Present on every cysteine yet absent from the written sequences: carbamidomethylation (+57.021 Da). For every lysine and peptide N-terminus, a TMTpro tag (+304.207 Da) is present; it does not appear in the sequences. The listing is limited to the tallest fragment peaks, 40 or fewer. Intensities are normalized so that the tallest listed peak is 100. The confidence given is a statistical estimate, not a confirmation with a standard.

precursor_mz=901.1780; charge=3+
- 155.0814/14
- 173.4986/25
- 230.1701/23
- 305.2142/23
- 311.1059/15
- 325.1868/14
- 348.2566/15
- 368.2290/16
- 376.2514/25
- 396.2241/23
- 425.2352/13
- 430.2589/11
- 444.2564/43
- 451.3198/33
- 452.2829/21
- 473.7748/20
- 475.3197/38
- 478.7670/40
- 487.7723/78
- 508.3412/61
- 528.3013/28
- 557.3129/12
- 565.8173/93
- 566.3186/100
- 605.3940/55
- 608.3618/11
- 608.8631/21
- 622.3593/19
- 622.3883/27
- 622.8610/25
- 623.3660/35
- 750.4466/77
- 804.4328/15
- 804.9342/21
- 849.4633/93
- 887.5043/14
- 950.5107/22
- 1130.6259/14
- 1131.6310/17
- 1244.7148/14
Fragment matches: 451.32 -> y1; 508.34 -> y2; 623.37 -> y3; 849.46 -> y5; 425.24 -> y5^2; 950.51 -> y6; 376.25 -> b1; 475.32 -> b2; 622.39 -> b3; 750.45 -> b4; 887.50 -> b5; 444.26 -> b5^2; 487.77 -> b6^2; 1130.63 -> b8; 565.82 -> b8^2; 622.36 -> b9^2; 478.77 -> b6-H2O^2; 528.30 -> b7-H2O^2; 348.26 -> a1; 155.08 -> int PG; 325.19 -> int GLPG; 396.22 -> int PGLGA; 305.21 -> tag ion; 566.32 -> b8^2 iso1; 622.86 -> b9^2 iso1; 1131.63 -> b8 iso1
Match: AVFQHSVGLPGLGALTPEDGK
Match probability: 0.99
Molecular formula: C110[13C]14H199N27[15N]4O35
Calculated mass: 2700.5096 Da
Precursor mass error: +1.0 ppm
Intensity explained: 78%
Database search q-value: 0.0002
Species: Rattus norvegicus
Residues whose order the peaks leave open: V7-G8, P10-L15, P17-E18

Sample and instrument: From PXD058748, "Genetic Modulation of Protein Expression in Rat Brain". The origin of the sample is Rattus norvegicus. Brain proteomes of two parental rat strains and 29 HXB/BXH recombinant inbred strains were profiled by TMT-based proteomics to map genetic regulation of protein expression. Runs are fractions of pooled TMT-labelled samples, so individual strains are mixed within each run. Conditions of this sample: material: whole brain. The proteins underwent trypsin digestion. Acquisition: HCD on Orbitrap Fusion.